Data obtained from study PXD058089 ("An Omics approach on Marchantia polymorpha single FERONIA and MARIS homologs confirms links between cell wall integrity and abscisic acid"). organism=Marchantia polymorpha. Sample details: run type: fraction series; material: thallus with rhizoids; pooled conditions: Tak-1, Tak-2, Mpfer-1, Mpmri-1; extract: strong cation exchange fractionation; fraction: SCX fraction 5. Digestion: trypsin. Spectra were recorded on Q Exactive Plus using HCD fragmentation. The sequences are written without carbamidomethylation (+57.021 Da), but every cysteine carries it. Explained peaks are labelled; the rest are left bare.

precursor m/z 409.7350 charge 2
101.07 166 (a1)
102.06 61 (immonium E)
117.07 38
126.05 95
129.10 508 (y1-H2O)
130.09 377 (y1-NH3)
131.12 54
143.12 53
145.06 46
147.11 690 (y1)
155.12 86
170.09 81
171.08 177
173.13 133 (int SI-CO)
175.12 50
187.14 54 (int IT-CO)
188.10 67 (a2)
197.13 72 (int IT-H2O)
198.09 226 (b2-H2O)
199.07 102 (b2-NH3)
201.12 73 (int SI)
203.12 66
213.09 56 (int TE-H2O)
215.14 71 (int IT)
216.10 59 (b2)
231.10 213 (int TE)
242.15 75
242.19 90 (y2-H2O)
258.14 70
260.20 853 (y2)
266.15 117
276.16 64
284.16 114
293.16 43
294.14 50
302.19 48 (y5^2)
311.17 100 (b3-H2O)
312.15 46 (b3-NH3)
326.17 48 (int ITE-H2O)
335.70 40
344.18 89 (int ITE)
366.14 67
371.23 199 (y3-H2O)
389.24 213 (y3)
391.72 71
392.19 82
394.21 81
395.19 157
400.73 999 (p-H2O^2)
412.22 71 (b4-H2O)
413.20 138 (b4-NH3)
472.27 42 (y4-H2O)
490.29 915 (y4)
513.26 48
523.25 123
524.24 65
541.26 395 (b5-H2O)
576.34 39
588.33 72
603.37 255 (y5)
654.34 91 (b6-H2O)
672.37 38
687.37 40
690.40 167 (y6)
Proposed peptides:
  QSITELK, very high, 99%
Bonds covered: 6 of 6 | Source protein: Glutamyl-tRNA(Gln) amidotransferase subunit B, chloroplastic/mitochondrial (GATB, A0A176WMY5) | Neutral mass: 817.455 Da | Order taken from the database: none